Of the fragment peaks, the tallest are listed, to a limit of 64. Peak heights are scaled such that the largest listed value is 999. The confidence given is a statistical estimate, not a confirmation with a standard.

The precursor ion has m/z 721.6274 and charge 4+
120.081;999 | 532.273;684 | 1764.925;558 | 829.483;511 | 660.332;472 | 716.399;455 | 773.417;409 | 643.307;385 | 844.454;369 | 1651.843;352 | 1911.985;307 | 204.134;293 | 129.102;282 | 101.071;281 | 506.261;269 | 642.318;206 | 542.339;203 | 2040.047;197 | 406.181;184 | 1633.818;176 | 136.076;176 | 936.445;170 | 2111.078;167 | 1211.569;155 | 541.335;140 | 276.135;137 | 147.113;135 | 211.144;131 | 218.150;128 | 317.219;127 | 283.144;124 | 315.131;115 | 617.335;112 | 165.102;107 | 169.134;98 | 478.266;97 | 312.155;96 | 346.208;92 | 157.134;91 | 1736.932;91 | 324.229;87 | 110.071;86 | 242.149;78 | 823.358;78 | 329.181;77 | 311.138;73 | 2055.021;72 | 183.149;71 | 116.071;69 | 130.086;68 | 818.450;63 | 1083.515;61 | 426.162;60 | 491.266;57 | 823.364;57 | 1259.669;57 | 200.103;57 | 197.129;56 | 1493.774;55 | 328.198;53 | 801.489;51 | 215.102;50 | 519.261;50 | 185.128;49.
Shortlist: {"KYDVPLLPVDSEHSAIFQALQGEQAK": "99%"}
Mods: none; Formula: C130H203N33O41; Theoretical neutral mass: 2882.4814 Da; Mass error: -0.3 ppm; Share of listed intensity explained: 81%; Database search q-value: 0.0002; Protein match: 1-deoxy-D-xylulose 5-phosphate reductoisomerase (dxr, O31753); Location: 139-164; Species: Bacillus subtilis; Observed mass: 2882.480 Da; Order taken from the database: K1-V4, P5-L6, P8-H13, S14-A15, G22-E23
Assignments:
m/z 147.113: y1
m/z 218.150: y2
m/z 346.208: y3
m/z 532.273: y5
m/z 660.332: y6
m/z 773.417: y7
m/z 844.454: y8
m/z 2055.021: y19
m/z 506.261: b4
m/z 716.399: b6
m/z 829.483: b7
m/z 1493.774: b13
m/z 1651.843: b15
m/z 1764.925: b16
m/z 1911.985: b17
m/z 2040.047: b18
m/z 2111.078: b19
m/z 129.102: y1-H2O
m/z 130.086: y1-NH3
m/z 328.198: y3-H2O
m/z 329.181: y3-NH3
m/z 642.318: y6-H2O
m/z 643.307: y6-NH3
m/z 1633.818: b15-H2O
m/z 478.266: a4
m/z 801.489: a7
m/z 1736.932: a16
m/z 157.134: internal AI-CO
m/z 169.134: internal VP-CO
m/z 183.149: internal PL-CO
m/z 185.128: internal AI
m/z 197.129: internal VP
m/z 200.103: internal QA
m/z 211.144: internal PL
m/z 215.102: internal DV
m/z 242.149: internal LQ
m/z 276.135: internal FQ
m/z 312.155: internal DVP
m/z 315.131: internal QGE
m/z 324.229: internal PLL
m/z 101.071: imm Q
m/z 110.071: imm H
m/z 120.081: imm F
m/z 136.076: imm Y

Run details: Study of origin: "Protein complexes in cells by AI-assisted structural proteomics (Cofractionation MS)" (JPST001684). Material from Bacillus subtilis subsp. subtilis str. 168 was analysed. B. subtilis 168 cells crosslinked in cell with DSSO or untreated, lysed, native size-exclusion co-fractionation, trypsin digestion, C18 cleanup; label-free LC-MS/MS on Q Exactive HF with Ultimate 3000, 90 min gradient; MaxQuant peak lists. Recorded for this sample: strain: 168. Peptides were produced with trypsin as the protease.